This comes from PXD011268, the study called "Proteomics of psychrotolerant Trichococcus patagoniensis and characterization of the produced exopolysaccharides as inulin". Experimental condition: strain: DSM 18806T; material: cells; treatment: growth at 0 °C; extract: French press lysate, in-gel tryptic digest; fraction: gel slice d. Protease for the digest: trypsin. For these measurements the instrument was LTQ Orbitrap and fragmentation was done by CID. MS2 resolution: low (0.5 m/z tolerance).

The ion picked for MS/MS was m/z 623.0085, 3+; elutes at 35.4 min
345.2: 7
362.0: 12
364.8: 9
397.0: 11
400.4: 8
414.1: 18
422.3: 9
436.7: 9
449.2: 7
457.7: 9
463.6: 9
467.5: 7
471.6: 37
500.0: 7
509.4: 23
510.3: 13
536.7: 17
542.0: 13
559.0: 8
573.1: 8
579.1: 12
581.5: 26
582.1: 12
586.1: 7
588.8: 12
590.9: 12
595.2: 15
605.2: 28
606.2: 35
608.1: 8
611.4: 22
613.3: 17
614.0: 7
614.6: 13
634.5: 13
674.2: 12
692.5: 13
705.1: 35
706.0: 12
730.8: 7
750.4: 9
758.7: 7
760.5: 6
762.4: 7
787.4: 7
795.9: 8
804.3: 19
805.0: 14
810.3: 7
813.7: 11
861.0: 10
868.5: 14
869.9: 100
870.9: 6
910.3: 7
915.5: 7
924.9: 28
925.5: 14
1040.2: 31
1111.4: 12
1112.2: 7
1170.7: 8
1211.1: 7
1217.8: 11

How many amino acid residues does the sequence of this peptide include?
17 residues long.

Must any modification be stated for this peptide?
None to report.

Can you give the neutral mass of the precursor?
1866.004 Da, obtained as 3 × (m/z − 1.00728).

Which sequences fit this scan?
KGEVKDVADGYANFLIK, very high

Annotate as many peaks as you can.
b4-NH3 = 397.0 | b4 or b8²⁺ = 414.1 | b9²⁺ = 471.6 | b10²⁺ = 500.0 | b15³⁺ = 536.7 | b5 = 542.0 | b11²⁺ = 582.1 | y11²⁺ = 606.2 | b12-H2O²⁺ = 608.1 | y5 = 634.5 | b13²⁺ = 674.2 | y6 = 705.1 | y6 iso1 = 706.0 | b15²⁺ = 804.3 | b8-NH3 = 810.3 | b16²⁺ or y16-H2O²⁺ = 861.0 | y7 = 868.5 | y16²⁺ = 869.9 | y8 = 925.5 | y9 = 1040.2 | y10 = 1111.4 | y10 iso1 = 1112.2

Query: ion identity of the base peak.
The peak at m/z 869.9 is the ion y16²⁺, which here means the last 16 residues (GEVKDVADGYANFLIK), charge 2+.